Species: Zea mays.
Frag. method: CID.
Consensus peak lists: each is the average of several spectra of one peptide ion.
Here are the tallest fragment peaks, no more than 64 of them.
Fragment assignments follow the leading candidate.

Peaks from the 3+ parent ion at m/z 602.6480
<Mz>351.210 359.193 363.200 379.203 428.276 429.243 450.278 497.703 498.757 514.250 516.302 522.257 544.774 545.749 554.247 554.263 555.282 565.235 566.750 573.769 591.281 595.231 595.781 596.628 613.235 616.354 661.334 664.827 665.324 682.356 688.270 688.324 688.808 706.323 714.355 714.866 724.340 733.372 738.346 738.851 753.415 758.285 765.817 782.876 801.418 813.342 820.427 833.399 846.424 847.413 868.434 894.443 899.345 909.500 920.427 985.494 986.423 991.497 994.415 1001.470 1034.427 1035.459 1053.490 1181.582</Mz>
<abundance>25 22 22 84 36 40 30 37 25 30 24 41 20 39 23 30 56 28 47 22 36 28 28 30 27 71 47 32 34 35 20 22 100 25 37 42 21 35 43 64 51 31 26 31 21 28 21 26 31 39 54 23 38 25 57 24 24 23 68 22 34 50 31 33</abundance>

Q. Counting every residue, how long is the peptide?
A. 19 amino acid residues.

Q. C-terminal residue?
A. Lysine (K)

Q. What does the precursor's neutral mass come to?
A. It is 1804.922 Da, since (m/z − 1.00728) × 3 gives that value.

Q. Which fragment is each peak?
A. b15++ 688.81 | b4 379.20 | y6 616.35 | b16++ M+1 738.85 | y17+++ 555.28 | y8 868.43 | b12-H2O 1035.46 | b16++ 738.35 | y15++ M+1 714.87 | y16+++ 522.26 | y15++ 714.36 | y13++ 591.28 | b7 682.36 | y14++ M+1 665.32 | y13 1181.58 | y14++ 664.83 | y16++ 782.88 | b12 1053.49 | p-H2O+++ 596.63 | y12-NH3++ 554.26 | b13++ 595.78 | a4 351.21 | y10++ 498.76

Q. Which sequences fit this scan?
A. AAVHVFGAGGADHADVLAK, 0.99